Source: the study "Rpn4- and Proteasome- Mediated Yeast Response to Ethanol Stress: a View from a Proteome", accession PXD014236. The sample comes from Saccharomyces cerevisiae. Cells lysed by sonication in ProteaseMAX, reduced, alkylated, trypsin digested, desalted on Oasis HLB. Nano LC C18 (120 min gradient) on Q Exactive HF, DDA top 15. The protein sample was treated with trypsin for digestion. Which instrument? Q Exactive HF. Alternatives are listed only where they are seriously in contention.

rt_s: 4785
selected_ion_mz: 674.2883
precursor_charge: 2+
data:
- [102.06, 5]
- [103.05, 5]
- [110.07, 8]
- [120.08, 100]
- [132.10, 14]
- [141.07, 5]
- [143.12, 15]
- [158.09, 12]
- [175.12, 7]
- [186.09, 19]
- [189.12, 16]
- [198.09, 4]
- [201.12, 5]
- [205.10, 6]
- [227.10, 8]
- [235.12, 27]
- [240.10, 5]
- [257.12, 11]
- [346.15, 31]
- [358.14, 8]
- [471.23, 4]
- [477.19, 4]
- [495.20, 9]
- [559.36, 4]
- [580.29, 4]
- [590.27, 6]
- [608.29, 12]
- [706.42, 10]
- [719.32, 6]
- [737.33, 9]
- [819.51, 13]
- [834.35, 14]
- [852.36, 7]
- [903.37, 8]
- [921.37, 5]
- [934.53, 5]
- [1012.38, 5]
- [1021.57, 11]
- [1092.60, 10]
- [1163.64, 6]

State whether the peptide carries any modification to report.
Yes. The peptide carries the following: carbamidomethylation on C8.

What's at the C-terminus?
Leucine or isoleucine, written L/I.

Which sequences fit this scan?
HPEMLEDC(+57.02)FGL
Probability: 0.99
Other possibilities: n/a

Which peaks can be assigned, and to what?
- 102.06: imm E
- 110.07: imm H
- 120.08: imm F
- 132.10: y1
- 189.12: y2
- 205.10: FG internal
- 227.10: PE internal
- 235.12: b2
- 346.15: b3-H2O
- 358.14: PEM internal
- 471.23: PEML internal
- 477.19: b4-H2O
- 495.20: b4
- 580.29: a5
- 590.27: b5-H2O
- 608.29: b5
- 719.32: b6-H2O
- 737.33: b6
- 834.35: b7-H2O
- 852.36: b7
- 1012.38: b8

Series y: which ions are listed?
y1 and y2.

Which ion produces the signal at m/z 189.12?
Peak at m/z 189.12, assigned y2: the last 2 residues (GL), charge 1+.

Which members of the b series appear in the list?
b2, b4, b5, b6, b7 and b8.

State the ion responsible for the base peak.
Assignment for m/z 120.08: imm F, i.e. the immonium ion of phenylalanine.